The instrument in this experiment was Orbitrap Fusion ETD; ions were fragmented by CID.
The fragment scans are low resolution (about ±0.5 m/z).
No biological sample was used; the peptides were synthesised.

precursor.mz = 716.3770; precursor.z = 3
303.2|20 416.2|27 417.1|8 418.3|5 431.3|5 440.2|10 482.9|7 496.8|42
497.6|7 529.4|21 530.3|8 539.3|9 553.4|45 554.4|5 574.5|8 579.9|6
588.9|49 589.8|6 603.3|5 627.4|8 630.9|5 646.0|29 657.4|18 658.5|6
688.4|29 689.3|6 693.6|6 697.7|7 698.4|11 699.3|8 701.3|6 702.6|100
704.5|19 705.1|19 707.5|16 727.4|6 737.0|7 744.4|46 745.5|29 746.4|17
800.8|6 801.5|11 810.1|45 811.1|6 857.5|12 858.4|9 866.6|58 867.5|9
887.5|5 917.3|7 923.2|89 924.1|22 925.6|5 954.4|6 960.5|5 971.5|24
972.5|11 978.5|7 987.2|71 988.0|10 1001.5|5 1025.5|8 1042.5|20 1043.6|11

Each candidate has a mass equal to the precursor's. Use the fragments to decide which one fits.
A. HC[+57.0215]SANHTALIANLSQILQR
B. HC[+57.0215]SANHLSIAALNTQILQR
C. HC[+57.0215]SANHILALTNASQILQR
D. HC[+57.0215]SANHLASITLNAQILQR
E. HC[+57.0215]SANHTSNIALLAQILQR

It's A: HC[+57.0215]SANHTALIANLSQILQR. The matched b and y ions number 21 for A, 11 for B, 13 for C, 12 for D and 13 for E.

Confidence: 0.99
Matched peaks: 702.6: b13++, 923.2: b17++, 987.2: b18++, 866.6: b16++, 588.9: b11++, 744.4: y6, 553.4: b10++, 810.1: b15++, 496.8: b9++, 745.5: y6 isotope, 646.0: b12++, 416.2: y3, 971.5: y8, 529.4: y4, 303.2: y2, 1042.5: y9, 657.4: y5, 857.5: y7, 972.5: y8 isotope, 1043.6: y9 isotope, 440.2: b8++, 1025.5: y9-NH3, 530.3: y4 isotope, 417.1: y3 isotope, 727.4: y6-NH3, 658.5: y5 isotope, 925.6: y17++